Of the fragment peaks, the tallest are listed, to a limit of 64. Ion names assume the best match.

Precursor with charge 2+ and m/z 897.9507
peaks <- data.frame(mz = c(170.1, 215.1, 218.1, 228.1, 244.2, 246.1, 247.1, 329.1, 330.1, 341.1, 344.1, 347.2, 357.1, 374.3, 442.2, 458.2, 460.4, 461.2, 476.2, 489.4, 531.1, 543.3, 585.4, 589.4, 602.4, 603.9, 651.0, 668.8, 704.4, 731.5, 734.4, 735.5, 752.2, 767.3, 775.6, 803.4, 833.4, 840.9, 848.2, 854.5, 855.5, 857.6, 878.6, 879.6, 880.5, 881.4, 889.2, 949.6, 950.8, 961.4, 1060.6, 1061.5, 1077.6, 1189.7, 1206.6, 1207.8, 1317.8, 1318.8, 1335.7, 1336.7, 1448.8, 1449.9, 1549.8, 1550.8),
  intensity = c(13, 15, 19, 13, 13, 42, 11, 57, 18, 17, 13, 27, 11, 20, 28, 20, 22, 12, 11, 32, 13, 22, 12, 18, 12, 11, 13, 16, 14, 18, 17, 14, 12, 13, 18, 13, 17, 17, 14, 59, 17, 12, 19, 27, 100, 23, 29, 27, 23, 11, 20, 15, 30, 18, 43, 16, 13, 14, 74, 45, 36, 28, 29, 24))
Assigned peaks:
y3 +KVK	374.3
y4 +D	489.4
y5 +I	602.4
y6 +E	731.5
y7 +F	878.6
y8 +A	949.6
y9 +Q	1077.6
y10 +E	1206.6
y10²⁺	603.9
y11 +E	1335.7
y12 +I	1448.8
y13 +T	1549.8
y14²⁺ +M	840.9
b3 +NMT	347.2
b4 +I	460.4
b5 +E	589.4
y5-NH3	585.4
y9-NH3	1060.6
b2-H2O	228.1
b3-H2O	329.1
b4-H2O	442.2
a2	218.1
b2 or y2	246.1
y13²⁺ or b13²⁺	775.6
precursor-H2O²⁺	889.2
y9-NH3 isotope	1061.5
y10 isotope	1207.8
y11 isotope	1336.7
y12 isotope	1449.9
y13 isotope	1550.8
First choice: NMTIEEQAFEIDKVK - very high
Mods: none
Mass error: -0.1 ppm
Bonds covered: 12 of 14
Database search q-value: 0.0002
Measured neutral mass: 1793.887 Da

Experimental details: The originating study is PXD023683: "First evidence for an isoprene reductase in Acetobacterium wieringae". Experimental condition: organism: enrichment culture (Acetobacterium wieringae and Comamonas sp.); material: cells; medium: H2/bicarbonate minimal medium; treatment: no isoprene; time: 10 days. Protease: trypsin. Mass spectrometer: Orbitrap Fusion Lumos. Fragmentation method: HCD. MS2 resolution: low (0.5 m/z tolerance).